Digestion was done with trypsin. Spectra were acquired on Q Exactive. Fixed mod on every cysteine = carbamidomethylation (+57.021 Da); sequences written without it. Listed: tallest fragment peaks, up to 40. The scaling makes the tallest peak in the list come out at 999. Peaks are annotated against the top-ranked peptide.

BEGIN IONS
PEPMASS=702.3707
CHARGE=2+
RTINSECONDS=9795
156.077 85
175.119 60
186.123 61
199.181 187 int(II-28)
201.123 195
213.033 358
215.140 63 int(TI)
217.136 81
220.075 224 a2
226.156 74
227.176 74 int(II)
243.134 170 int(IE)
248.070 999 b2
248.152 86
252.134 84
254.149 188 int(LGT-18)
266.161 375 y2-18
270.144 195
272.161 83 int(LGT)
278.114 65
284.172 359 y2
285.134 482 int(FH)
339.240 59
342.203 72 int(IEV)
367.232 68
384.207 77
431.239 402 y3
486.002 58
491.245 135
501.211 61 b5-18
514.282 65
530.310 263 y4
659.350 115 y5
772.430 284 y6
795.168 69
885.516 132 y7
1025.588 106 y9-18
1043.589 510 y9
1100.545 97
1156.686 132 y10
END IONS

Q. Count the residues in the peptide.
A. A total of 12 residues.

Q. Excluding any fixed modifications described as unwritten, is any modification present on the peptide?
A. No.

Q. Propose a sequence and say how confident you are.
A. SCLGTIIEVFHK (prob. 99%)

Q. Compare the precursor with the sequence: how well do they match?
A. Calculated m/z 702.3712 implies an error of -0.7 ppm.

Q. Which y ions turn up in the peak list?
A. y2, y3, y4, y5, y6, y7, y9 and y10.

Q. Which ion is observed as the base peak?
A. What appears at m/z 248.070 is b2, namely the first 2 residues (SC), charge 1+.

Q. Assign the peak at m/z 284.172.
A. The identity of the m/z 284.172 peak is y2: the last 2 residues (HK), charge 1+.